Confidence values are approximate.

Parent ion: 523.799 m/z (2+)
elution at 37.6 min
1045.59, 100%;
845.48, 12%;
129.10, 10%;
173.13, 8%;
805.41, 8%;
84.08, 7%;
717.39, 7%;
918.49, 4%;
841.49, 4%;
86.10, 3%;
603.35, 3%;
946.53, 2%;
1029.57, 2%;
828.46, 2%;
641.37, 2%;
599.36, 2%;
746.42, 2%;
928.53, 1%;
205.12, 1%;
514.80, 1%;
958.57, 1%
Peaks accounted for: K-NH3 immonium (84.08) | L/I immonium (86.10) | parent-H2O^2 (514.80) | y5 (603.35) | y7 (805.41) | b7 (828.46) | y8 (918.49)
Putative peptide: KISDDRLTV
Confidence in the match: fairly high, 90%
Mods: none; Monoisotopic mass: 1045.5768 Da; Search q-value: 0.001; Protein match: Set1/Ash2 histone methyltransferase complex subunit ASH2 (ASH2L, Q9UBL3); Location: 393-401; Taxon: Homo sapiens; Measured neutral mass: 1045.583 Da
Probably mixed in: SLKNRIESV, 2+, precursor 523.31. Ions: y2 (205.12) | b5 (599.36) | y6 (717.39) | b7 (841.49) | y7 (845.48) | y8 (958.57)

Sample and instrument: The sample derives from Homo sapiens. Experimental condition: run type: fraction series; strain: SK-N-MC expressing HLA-A*02:01; material: cells; health: Ewing sarcoma; treatment: untreated; extract: HLA class I peptides (bb7.2 immunoprecipitation); fraction: 6. Peptides analyzed as is, no protease digest. Spectra from Orbitrap Fusion.